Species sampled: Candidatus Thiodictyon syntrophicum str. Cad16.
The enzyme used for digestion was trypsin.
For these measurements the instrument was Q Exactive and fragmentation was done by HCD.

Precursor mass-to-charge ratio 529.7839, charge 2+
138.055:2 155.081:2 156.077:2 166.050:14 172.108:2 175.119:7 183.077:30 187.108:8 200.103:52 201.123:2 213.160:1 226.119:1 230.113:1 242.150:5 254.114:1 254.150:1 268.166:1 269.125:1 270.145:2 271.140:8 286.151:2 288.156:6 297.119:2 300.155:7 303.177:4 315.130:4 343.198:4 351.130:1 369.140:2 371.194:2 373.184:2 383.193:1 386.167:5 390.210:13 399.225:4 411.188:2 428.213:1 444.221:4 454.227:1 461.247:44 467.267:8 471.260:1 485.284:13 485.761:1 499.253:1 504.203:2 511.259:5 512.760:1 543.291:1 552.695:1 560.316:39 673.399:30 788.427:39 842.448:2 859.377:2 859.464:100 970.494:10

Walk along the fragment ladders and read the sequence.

The neutral mass of the precursor (m/z 529.7839, 2+) is 1057.553 Da.

For the y series, read from the C-terminus and start from water plus a proton (19.018):
y1 175.119: +156.101 = R
y2 303.177: +128.058 = Q
y3 390.210: +87.033 = S
y4 461.247: +71.037 = A
y5 560.316: +99.069 = V
y6 673.399: +113.083 = L/I
y7 788.427: +115.028 = D
y8 859.464: +71.037 = A
Subtracting the last y ion from MH+: 199.10 = a gap that may be A + Q (this step gives no order)

b-ion series, N-terminus onward, starting at 1.007 (a proton):
b2 200.103: +199.096 = a gap that may be A + Q (this step gives no order)
b3 271.140: +71.037 = A
b4 386.167: +115.027 = D
b5 499.253: +113.086 = L/I

Result: [199.096 Da]ADLVASQR, incomplete where a mass is shown. L stands for leucine or isoleucine, which have the same mass.

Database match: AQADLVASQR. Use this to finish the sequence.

Gap 199.096 -> AQ (199.096)
Whole peptide: calculated 1057.552 Da, measured 1057.553.

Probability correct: 99%
Peaks accounted for: 175.119 is y1, 303.177 is y2, 390.210 is y3, 461.247 is y4, 560.316 is y5, 673.399 is y6, 788.427 is y7, 859.464 is y8, 200.103 is b2, 271.140 is b3, 386.167 is b4, 499.253 is b5, 286.151 is y2-NH3, 373.184 is y3-NH3, 444.221 is y4-NH3, 543.291 is y5-NH3, 970.494 is y9-NH3, 183.077 is b2-NH3, 254.114 is b3-NH3, 369.140 is b4-NH3, 172.108 is a2, 471.260 is a5, 213.160 is internal LV, 300.155 is internal ADL, 315.130 is internal QAD, 399.225 is internal ADLV, 428.213 is internal QADL